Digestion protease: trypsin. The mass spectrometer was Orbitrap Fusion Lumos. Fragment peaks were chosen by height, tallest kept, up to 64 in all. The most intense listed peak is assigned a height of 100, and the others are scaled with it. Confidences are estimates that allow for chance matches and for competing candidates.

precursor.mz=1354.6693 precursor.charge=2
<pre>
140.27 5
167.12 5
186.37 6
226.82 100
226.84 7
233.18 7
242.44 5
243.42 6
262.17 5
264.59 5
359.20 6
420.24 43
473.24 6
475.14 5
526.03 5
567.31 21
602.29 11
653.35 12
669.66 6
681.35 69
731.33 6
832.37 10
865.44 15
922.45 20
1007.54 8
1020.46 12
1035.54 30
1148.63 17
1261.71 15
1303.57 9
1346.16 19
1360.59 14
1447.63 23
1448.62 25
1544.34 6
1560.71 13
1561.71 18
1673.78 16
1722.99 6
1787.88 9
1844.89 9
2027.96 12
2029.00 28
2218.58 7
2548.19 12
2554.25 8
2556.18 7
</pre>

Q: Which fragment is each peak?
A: y3 +SPR (359.20), y4 +N (473.24), y5 +E (602.29), y6 +E (731.33), y7 +T (832.37), y9 +ST (1020.46), y12 +GPE (1303.57), y13 +G (1360.59), y14 +S (1447.63), y15 +L (1560.71), y16 +I (1673.78), y20 (2027.96), b1 +[TMTpro]-D (420.24), b2 +F (567.31), b3 +N (681.35), b5 +PS (865.44), b6 +G (922.45), b7 +I (1035.54), b8 +I (1148.63), b9 +L (1261.71), a3 (653.35), a7 (1007.54), precursor-NH3²⁺ (1346.16), y14 iso1 (1448.62), y15 iso1 (1561.71)

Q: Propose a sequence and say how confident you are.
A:
1) [TMTpro]-DFNPSGIILSGGPESTTEENSPR - 0.99

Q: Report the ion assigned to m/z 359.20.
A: The ion observed at m/z 359.20 is y3. It represents the last 3 residues (SPR), charge 1+.

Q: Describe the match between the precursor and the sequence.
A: Calculated m/z: 1354.6704; error: -0.8 ppm.

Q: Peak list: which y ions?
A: y3, y4, y5, y6, y7, y9, y12, y13, y14, y15, y16 and y20.